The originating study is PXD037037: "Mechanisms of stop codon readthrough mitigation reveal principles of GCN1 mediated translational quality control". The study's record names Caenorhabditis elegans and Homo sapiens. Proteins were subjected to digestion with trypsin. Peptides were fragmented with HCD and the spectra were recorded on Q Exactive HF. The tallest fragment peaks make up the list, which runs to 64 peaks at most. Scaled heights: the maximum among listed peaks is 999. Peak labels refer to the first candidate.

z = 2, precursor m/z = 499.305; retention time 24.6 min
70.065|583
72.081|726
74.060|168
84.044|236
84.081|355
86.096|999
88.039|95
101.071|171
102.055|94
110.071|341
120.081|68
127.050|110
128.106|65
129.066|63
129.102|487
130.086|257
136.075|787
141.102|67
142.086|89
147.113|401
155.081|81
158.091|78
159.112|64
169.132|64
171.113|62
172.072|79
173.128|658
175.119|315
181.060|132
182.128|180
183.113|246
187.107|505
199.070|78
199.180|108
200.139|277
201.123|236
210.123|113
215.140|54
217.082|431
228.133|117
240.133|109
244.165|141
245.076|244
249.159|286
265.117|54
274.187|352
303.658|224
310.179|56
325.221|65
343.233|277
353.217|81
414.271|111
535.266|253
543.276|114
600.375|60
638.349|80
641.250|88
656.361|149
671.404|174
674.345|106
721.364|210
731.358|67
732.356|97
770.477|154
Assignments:
  147.11 y1+
  343.23 y3+
  414.27 y4+
  600.38 y5+
  671.40 y6+
  770.48 y7+
  228.13 b2+
  129.10 y1-H2O+
  130.09 y1-NH3+
  325.22 y3-H2O+
  210.12 b2-H2O+
  310.18 b3-NH3+
  638.35 b6-NH3+
  101.07 a1+
  200.14 a2+
  70.07 immonium P
  72.08 immonium V
  84.04 immonium Q-NH3
  84.08 immonium K-NH3
Top candidate: QVVAK(+58.01)APVK
Confidence in the match: 0.75
Runners-up: anything else (0.25)